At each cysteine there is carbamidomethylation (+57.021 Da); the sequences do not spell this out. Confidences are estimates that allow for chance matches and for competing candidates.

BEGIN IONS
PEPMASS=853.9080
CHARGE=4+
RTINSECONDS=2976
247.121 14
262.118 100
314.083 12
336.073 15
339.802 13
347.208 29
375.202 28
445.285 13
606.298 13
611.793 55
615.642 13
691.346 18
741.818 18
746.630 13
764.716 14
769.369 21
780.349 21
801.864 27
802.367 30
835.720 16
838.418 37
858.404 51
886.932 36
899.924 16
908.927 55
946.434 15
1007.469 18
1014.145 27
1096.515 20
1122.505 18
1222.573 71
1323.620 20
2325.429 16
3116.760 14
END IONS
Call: GGFLPPEEIKERFDSNCITPGTEFMDNLAK (good, 90%)
Modified residues: only the fixed ones; Molecular formula: C150H230N38O49S2; Mass error: -2.5 ppm; Intensity explained: 43%; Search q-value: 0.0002; Neutral mass: 3411.603 Da
Assignments:
262.118 b3
1222.573 y11
611.793 y11++
838.418 y7
347.208 a4
375.202 b4
1323.620 y12
691.346 y6
606.298 b16+++
445.285 y4

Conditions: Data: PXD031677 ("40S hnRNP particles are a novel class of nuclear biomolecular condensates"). Sample species: Homo sapiens. The study purifies native 40S hnRNP particles from human cells and defines their protein composition by label-free quantitative mass spectrometry. It also analyses the hnRNP C-3xFLAG interactome by immunoprecipitation with and without RNase A treatment. Cleavage enzyme: trypsin.